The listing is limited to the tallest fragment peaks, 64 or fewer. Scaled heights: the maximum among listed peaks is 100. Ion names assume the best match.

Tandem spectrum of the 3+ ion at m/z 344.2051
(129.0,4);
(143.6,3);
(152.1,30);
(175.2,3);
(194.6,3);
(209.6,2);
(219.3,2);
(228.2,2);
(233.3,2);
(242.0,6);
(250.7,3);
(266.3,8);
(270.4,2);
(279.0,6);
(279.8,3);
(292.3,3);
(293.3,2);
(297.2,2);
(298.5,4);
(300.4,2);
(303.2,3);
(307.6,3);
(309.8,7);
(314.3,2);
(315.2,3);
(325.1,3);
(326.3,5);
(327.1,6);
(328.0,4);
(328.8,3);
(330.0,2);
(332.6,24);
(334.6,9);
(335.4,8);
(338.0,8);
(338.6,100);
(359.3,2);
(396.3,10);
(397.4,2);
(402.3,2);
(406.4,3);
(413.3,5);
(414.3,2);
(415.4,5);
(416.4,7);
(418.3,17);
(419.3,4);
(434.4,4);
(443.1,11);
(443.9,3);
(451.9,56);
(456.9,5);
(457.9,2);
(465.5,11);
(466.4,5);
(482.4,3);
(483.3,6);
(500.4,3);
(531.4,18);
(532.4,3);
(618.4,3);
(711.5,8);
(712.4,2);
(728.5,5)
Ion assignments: 303.2 (y(2)); 152.1 (y(2)^2); 418.3 (y(3)); 531.4 (y(4)); 266.3 (y(4)^2); 618.4 (y(5)); 309.8 (y(5)^2); 359.3 (y(6)^2); 416.4 (y(7)^2); 451.9 (y(8)^2); 314.3 (b(3)); 413.3 (b(4)); 500.4 (b(5)); 728.5 (b(7)); 396.3 (b(4)-NH3); 443.1 (b(8)^2 or y(8)-H2O^2); 338.6 (p-H2O^3); 397.4 (b(4)-NH3 iso1); 414.3 (b(4) iso1); 419.3 (y(3) iso1); 532.4 (y(4) iso1)
Leading candidate: KANVSLDRK
Confidence in the match: 0.99
Chemical formula: C43H79N15O14; Monoisotopic mass: 1029.5931 Da; Matched intensity: 61%; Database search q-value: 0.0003; Residues whose order the peaks leave open: R8-K9

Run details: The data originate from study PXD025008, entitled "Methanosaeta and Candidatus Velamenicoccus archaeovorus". Recorded for this sample: run type: fraction series; organism: Methanosaeta and Candidatus Velamenicoccus archaeovorus (enrichment culture); material: cells; medium: methanogenic medium with limonene as carbon source; fraction: gel slice 10. Proteolysis was carried out with trypsin. Instrument: LTQ Orbitrap Velos, CID. The fragment scans are low resolution (about ±0.5 m/z).